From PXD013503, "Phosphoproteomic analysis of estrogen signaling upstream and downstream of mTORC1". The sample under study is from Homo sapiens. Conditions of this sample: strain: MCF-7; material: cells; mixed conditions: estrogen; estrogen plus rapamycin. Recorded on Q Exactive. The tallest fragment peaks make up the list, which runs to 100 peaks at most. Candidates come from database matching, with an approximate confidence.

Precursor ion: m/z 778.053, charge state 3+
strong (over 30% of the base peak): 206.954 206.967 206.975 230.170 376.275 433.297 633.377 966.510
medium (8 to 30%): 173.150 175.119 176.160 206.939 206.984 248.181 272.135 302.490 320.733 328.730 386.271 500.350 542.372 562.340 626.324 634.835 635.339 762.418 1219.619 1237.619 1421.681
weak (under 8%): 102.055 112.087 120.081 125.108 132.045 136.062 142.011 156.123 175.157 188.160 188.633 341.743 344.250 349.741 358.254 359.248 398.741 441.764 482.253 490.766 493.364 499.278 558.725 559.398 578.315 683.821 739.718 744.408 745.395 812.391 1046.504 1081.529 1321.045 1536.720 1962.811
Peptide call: [TMT6plex]-RRRDS[Phospho]DGVDGFEAEGK[TMT6plex] (confidence 0.99)
PTMs: a TMT 6/10/11-plex tag on the N-terminus, phosphorylation on S5 and a TMT 6/10/11-plex tag on K16; Theoretical neutral mass: 2331.1374 Da; Intensity explained: 59%; Backbone bonds with an ion: 11 of 15; Taxon: Homo sapiens; Neutral mass: 2331.137 Da
Explained peaks: 376.275: y1 +K[TMT6plex] | 433.297: y2 +G | 562.340: y3 +E | 633.377: y4 +A | 762.418: y5 +E | 966.510: y7 +GF | 1081.529: y8 +D | 1237.619: y10 +GV | 386.271: b1 +[TMT6plex]-R | 542.372: b2 +R | 349.741: b3 2+ +R | 683.821: b9 2+ | 359.248: y1-NH3 | 744.408: y5-H2O | 1219.619: y10-H2O | 1421.681: y12-H3PO4 | 1536.720: y13-H3PO4 | 398.741: b4-NH3 2+ | 441.764: b5-H3PO4 2+ | 499.278: b6-H3PO4 2+ | 634.835: b9-H3PO4 2+ | 745.395: precursor-H3PO4 3+ | 272.135: int(RD) | 102.055: imm E | 112.087: imm R-NH3 | 120.081: imm F | 230.170: whole tag | 635.339: b9-H3PO4 2+ isotope